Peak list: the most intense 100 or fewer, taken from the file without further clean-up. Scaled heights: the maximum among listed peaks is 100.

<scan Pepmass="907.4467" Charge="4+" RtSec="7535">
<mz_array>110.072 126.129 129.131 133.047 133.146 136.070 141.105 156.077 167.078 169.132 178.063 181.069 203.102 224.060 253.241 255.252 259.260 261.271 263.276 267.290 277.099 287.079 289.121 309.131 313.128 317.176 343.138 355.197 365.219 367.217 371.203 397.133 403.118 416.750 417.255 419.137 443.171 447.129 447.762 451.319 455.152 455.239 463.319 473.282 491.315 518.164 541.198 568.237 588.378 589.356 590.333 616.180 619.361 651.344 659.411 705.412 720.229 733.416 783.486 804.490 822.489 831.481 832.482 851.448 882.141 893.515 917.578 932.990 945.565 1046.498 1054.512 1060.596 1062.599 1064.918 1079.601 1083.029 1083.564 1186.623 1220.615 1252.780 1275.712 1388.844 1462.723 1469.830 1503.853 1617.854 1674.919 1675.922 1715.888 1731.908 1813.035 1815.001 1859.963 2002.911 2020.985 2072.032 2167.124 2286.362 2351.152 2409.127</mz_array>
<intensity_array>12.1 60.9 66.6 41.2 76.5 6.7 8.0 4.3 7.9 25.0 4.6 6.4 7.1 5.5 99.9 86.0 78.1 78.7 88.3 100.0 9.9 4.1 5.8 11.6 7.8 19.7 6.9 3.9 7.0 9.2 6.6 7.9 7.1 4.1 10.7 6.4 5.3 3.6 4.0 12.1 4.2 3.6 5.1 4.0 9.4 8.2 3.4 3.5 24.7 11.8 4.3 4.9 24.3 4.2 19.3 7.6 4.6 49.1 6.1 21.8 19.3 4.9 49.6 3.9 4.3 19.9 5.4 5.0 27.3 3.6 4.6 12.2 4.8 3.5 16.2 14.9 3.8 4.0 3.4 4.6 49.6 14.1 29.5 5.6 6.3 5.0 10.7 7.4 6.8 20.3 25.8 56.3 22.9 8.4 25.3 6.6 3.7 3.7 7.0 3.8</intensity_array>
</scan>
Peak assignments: 110.072 is immonium H | 126.129 is tag reporter | 129.131 is tag reporter | 133.146 is tag reporter | 447.129 is internal-DC[+57.0215]GN | 451.319 is y1 | 463.319 is a2 | 491.315 is b2 | 588.378 is y2 | 659.411 is y3 | 733.416 is b4 | 804.490 is a5 | 832.482 is b5 | 893.515 is y5 | 917.578 is a6 | 945.565 is b6 | 1054.512 is y16 2+ | 1060.596 is b7 | 1079.601 is y6 | 1083.029 is y17 2+ | 1220.615 is b8 | 1275.712 is y8 | 1462.723 is b11 | 1617.854 is y11 | 1731.908 is y13 | 2020.985 is y15
First choice: [+304.2071]-SVQNVIDC[+57.0215]GNAGSC[+57.0215]EGGNDLPVWAYAHK[+304.2071] 99%
Formula: C143[13C]14H242N40[15N]4O50S2 | Backbone bonds with an ion: 17 of 27 | Protein match: Cathepsin Z (ctsz, Q9EPP7) | Position in protein: 121-148 | Organism: Cricetulus griseus | Specificity: one end was not made by the enzyme

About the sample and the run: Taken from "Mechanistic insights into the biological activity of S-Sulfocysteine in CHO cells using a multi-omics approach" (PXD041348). The sample originates from Cricetulus griseus. Sample details: run type: fraction series; strain: CHO-K1 GS; material: cells; extract: tryptic peptides, high pH reversed-phase fraction; fraction: fraction 4. Proteolytic enzyme: trypsin. Recorded on timsTOF Pro.